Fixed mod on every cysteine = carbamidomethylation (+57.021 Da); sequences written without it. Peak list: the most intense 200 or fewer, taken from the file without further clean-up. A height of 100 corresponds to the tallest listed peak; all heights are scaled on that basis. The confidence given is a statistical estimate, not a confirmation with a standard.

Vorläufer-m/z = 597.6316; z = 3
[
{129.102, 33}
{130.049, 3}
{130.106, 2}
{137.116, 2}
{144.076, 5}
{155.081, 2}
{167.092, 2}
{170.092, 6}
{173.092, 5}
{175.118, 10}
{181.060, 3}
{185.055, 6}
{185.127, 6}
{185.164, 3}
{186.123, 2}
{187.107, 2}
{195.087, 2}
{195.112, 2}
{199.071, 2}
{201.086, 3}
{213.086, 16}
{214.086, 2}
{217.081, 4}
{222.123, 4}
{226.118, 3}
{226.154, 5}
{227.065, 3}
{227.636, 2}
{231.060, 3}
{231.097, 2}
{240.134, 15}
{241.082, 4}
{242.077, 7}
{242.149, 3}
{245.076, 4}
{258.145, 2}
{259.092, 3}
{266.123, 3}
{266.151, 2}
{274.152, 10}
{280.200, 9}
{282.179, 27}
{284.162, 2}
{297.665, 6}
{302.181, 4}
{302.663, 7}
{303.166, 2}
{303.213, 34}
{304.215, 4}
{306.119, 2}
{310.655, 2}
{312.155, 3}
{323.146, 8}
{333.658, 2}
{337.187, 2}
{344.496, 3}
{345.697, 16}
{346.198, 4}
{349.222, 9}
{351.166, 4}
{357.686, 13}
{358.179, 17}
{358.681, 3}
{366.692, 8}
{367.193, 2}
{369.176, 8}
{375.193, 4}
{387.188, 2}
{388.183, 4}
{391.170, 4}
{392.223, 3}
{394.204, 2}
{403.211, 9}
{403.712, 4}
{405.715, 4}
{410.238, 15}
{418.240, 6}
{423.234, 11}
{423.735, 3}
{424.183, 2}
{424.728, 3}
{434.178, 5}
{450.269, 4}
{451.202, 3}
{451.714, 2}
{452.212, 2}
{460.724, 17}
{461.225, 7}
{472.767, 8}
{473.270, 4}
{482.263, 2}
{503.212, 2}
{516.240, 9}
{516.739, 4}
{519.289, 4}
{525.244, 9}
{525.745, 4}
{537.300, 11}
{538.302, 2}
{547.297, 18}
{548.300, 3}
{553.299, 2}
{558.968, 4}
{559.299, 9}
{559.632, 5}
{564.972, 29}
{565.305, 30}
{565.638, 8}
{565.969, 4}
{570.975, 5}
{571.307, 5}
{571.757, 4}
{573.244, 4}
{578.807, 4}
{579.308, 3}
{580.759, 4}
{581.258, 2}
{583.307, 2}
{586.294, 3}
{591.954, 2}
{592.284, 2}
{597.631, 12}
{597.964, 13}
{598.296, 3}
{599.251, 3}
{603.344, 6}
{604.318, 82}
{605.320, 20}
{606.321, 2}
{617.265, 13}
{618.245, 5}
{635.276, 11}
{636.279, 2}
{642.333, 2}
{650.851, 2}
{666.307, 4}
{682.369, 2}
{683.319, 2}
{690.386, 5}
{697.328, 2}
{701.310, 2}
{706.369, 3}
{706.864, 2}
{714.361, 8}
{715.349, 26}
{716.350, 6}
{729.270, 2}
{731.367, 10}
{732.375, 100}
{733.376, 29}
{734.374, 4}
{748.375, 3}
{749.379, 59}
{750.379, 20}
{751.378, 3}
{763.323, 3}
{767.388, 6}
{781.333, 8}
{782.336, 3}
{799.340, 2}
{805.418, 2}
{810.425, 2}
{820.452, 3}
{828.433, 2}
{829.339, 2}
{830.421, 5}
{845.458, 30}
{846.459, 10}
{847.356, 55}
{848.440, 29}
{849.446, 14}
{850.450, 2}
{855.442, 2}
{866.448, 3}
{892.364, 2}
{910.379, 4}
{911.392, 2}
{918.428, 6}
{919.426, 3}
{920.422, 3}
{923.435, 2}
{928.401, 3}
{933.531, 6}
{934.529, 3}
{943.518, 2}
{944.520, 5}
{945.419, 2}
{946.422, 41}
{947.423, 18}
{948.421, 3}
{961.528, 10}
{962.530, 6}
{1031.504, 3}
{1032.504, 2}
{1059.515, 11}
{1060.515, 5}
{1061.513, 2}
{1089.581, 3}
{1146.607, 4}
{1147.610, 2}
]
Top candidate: R(+10)LS(ph)TSPDVIQGHQPR(+10)
Match confidence: 0.75
Close rivals: R(+10)LSTS(ph)PDVIQGHQPR(+10) (0.20); R(+10)LST(ph)SPDVIQGHQPR(+10) (0.05)
Protein: Ubiquitin-conjugating enzyme E2 J1 (UBE2J1, Q9Y385) | Protein positions: 264-278 | Organism: Homo sapiens
Fragment ions for the first candidate: y(6) (732.375), y(5) (604.318), b(7)-98 (749.379), b(7) (847.356), b(8) (946.422), y(7) (845.458), p-98^3+ isotope (565.305), p-98^3+ (564.972), y(6) isotope (733.376), b(8)-98 (848.440), y(2) (282.179), y(6)-17 (715.349), b(7)-98 isotope (750.379), y(5) isotope (605.320), b(8) isotope (947.423), y(4) (547.297), y(6)-17^2+ (358.179), internal-PD (213.086), y(3) (410.238), b(8)-98 isotope (849.446), p^3+ isotope (597.964), b(5)-18 (617.265), p^3+ (597.631), y(7)^2+ (423.234), b(9) (1059.515), b(5) (635.276), b(5)-98 (537.300), y(4)^2+ (274.152), b(9)-98 (961.528), y(7) isotope (846.459), b(3)-98 (349.222), b(2) (280.200), p-98^3+ 2nd isotope (565.638), y(6)^2+ (366.692), internal-QGH (323.146), y(8)^2+ (472.767), y(5)^2+ (302.663), y(1) (185.127), y(6)-17 isotope (716.350), b(9)-98 isotope (962.530), a(8) (918.428), b(9) isotope (1060.515), b(5)-17 (618.245), y(8) (944.520), b(4)-98 (450.269), b(11)-98 (1146.607), y(6) 2nd isotope (734.374), b(7)-98^2+ (375.193), y(10)^2+ (578.807), y(8)^2+ isotope (473.270), p-98^3+ 3rd isotope (565.969), internal-QGHQ (451.202), p^3+ 2nd isotope (598.296), b(7)-98 2nd isotope (751.378), y(6)-17^2+ isotope (358.681), y(7)^2+ isotope (423.735), b(8)-98^2+ (424.728), b(8) 2nd isotope (948.421), internal-IQ (242.149), b(13)-98^2+ (706.369), a(8) isotope (919.426), a(8) 2nd isotope (920.422), internal-PDV (312.155), y(4) isotope (548.300), y(3)-18 (392.223), internal-QP (226.118), y(10)^2+ isotope (579.308), internal-HQ (266.123), b(10)-98 (1089.581), a(9) (1031.504), y(7)-17 (828.433), b(5)-98 isotope (538.302), b(5) isotope (636.279), b(13)-98^2+ isotope (706.864), b(11)-98 isotope (1147.610), p-17^3+ (591.954), y(6)^2+ isotope (367.193), b(7)^2+ (424.183), internal-PD isotope (214.086), internal-GH-28 (167.092), b(12)-98^2+ (642.333), y(5)^2+ isotope (303.166), internal-GH (195.087), internal-QGHQ isotope (452.212), b(7)-18 (829.339), p-17^3+ isotope (592.284), b(9) 2nd isotope (1061.513), a(9) isotope (1032.504), b(8)-98 2nd isotope (850.450), y(5) 2nd isotope (606.321), internal-PDVIQ (553.299)

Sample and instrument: The sample analysed here came from Homo sapiens. Instrument for these spectra: Orbitrap Fusion.